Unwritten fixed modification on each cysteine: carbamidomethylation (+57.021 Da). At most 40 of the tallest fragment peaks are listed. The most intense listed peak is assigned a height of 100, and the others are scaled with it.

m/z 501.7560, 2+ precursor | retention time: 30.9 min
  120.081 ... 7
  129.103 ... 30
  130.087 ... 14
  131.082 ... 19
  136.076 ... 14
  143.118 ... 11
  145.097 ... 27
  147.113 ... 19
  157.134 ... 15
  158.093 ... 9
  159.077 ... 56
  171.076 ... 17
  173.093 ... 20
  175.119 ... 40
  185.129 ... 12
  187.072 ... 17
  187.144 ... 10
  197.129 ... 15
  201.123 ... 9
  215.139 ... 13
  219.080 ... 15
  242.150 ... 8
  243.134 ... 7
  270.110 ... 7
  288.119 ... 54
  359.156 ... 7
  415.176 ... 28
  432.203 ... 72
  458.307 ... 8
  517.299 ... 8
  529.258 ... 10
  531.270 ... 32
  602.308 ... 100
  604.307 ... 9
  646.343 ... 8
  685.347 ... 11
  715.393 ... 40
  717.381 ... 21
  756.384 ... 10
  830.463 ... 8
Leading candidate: TGEIAVPCR, 99%
Modifications: only the fixed ones; Elemental formula: C41H71N13O14S; Mass error: +1.0 ppm; Explained intensity: 64%; Bonds covered: 6 of 8; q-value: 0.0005; Residues whose order the peaks leave open: T1-G2, P7-C8
Peak identities:
- 175.119: y_1 +R
- 432.203: y_3 +PC
- 531.270: y_4 +V
- 602.308: y_5 +A
- 715.393: y_6 +I
- 159.077: b_2 +TG
- 288.119: b_3 +E
- 158.093: y_1-NH3
- 415.176: y_3-NH3
- 270.110: b_3-H2O
- 131.082: a_2
- 157.134: internal-IA-CO
- 185.129: internal-IA
- 187.072: internal-GE
- 197.129: internal-VP
- 215.139: internal-EI-CO
- 243.134: internal-EI

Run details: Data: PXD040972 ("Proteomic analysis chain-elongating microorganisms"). Sample conditions: organism: Clostridium kluyveri-dominated enrichment culture; material: cell pellet; medium: mineral medium. Protein cleavage by trypsin. The spectra come from Q Exactive, and fragmentation was by HCD.